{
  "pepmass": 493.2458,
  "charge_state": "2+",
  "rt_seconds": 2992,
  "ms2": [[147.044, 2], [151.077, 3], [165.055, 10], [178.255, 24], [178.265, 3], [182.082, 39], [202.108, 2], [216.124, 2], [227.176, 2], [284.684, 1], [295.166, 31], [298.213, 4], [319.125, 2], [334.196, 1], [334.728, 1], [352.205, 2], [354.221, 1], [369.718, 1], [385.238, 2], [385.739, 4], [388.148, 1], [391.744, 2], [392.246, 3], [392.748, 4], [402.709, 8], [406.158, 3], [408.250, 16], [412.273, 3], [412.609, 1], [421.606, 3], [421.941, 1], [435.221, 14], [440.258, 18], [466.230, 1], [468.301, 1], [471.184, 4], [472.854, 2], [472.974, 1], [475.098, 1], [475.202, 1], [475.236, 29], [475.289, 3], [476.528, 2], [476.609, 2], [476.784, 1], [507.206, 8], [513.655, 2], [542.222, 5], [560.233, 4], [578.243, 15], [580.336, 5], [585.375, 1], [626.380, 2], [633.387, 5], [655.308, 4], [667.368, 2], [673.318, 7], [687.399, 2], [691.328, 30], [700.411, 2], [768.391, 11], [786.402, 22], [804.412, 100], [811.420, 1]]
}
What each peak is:
182.082: y1
227.176: int LL
295.166: y2
298.213: int ALL
319.125: b4
388.148: b5-H2O
406.158: b5
408.250: y3
507.206: b6
560.233: b7-H2O
578.243: b7
580.336: y5
667.368: y6
673.318: b8-H2O
691.328: b8
786.402: b9-H2O
804.412: b9
811.420: y8
Rank 1: SSGSSTALLY (99%)
Mods: none; Chemical formula: C42H68N10O17; Calculated monoisotopic mass: 984.4764 Da; Species: Homo sapiens

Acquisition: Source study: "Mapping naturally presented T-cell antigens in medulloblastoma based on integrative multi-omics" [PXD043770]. The sample analysed here came from Homo sapiens. Experimental condition: material: brain tumor tissue; clinical group: medulloblastoma; extract: HLA class I immunoprecipitation (W6/32). The workflow contained no protease digestion step. Acquisition details: instrument Orbitrap Fusion Lumos, fragmentation CID.